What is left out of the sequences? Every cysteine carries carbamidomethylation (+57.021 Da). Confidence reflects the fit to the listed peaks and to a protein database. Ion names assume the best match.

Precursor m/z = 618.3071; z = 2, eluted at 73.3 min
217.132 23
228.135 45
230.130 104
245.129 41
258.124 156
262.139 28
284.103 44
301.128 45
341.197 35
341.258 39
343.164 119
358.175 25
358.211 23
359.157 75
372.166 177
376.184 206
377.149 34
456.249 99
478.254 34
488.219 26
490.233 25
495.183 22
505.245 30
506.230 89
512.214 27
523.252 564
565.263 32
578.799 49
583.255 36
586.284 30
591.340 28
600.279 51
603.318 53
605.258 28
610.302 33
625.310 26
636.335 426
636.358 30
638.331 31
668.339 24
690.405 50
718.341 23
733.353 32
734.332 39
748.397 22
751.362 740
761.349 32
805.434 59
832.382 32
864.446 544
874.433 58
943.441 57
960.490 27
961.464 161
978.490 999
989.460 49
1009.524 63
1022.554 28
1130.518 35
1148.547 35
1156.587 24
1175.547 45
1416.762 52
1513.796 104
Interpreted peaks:
- y2, 262.14
- y3, 376.18
- y4, 523.25
- y5, 636.34
- y6, 751.36
- y7, 864.45
- y8, 978.49
- b2, 258.12
- b3, 372.17
- b5, 600.28
- y3-H2O, 358.18
- y3-NH3, 359.16
- y4-H2O, 505.25
- y6-H2O, 733.35
- y6-NH3, 734.33
- y8-NH3, 961.46
- b5-NH3, 583.26
- a2, 230.13
- internal NL, 228.14
- internal WN, 301.13
- internal NLD, 343.16
- internal NLDI, 456.25
- internal DIFN, 490.23
Best hit: AWNLDIFNDK 0.99
Mass error: +1.1 ppm | Bonds covered: 7 of 9 | Residues the ladder does not order: A1-W2, D9-K10

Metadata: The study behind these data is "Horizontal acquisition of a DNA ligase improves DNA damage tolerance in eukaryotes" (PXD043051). The sample material stems from Adineta vaga. Sample conditions: material: whole animal soluble protein extract. For digestion, trypsin was used. Which instrument? timsTOF Pro.